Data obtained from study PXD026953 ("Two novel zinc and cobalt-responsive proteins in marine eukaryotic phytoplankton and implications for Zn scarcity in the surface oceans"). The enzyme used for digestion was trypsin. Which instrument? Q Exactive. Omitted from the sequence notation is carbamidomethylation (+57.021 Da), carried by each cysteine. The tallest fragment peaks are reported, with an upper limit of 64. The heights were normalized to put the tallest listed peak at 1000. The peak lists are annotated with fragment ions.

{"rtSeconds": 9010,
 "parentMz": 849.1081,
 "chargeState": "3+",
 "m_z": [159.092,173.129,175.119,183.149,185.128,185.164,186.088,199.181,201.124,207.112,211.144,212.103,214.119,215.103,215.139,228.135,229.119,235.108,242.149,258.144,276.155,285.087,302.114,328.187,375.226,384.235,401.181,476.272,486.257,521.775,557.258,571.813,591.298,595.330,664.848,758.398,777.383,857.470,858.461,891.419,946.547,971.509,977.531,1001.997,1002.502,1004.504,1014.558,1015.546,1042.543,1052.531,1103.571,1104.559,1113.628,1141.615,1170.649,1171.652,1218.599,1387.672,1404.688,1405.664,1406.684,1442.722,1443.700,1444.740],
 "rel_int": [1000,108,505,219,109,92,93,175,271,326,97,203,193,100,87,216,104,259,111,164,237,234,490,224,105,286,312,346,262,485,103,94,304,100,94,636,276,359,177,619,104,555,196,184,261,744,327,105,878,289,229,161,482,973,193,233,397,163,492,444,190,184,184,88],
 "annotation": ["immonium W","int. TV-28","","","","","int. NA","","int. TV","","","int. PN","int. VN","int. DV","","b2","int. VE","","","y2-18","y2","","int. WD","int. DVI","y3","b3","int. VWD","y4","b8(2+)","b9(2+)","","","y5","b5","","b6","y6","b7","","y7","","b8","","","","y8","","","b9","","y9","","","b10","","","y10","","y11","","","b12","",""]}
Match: NLRPNYVNAVWDVINWDTVEK
Confidence: 90%
Mods: none; Formula: C116H173N31O34; Calculated mass: 2544.2761 Da; Precursor error: +10.3 ppm; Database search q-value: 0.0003; Stretches of unproven order: N1-L2, P4-N5, E20-K21